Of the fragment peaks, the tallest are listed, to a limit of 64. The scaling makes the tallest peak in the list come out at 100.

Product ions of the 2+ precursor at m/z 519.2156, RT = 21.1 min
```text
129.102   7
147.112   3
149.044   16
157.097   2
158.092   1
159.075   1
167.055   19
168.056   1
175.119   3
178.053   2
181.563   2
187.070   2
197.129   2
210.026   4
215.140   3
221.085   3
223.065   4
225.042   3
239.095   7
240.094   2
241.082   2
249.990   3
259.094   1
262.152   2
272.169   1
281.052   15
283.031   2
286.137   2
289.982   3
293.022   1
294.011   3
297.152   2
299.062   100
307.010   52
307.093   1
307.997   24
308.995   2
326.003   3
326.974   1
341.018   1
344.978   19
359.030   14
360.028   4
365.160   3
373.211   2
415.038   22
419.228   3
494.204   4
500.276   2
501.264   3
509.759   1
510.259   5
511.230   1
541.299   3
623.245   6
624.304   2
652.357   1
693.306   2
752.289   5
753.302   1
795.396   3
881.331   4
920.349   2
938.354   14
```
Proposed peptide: VGEEEECSR
Certainty: 0.90
Modified residues: none
Chemical formula: C39H64N12O19S
Theoretical neutral mass: 1036.4131 Da
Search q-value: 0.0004
Organism: Homo sapiens
Observed mass: 1036.417 Da
Residues the ladder does not order: none
Peak labels:
- y1, 175.119
- y2, 262.152
- y3, 365.160
- y4, 494.204
- y5, 623.245
- y6, 752.289
- y7, 881.331
- y8, 938.354
- b2, 157.097
- b3, 286.137
- y1-NH3, 158.092
- y4-NH3^2, 239.095
- y8-H2O, 920.349
- a2, 129.102

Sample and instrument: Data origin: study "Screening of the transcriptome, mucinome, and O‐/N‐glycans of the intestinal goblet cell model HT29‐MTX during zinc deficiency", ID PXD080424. Species: Homo sapiens. Digestion was done with trypsin. Which instrument and fragmentation? Orbitrap Eclipse and HCD.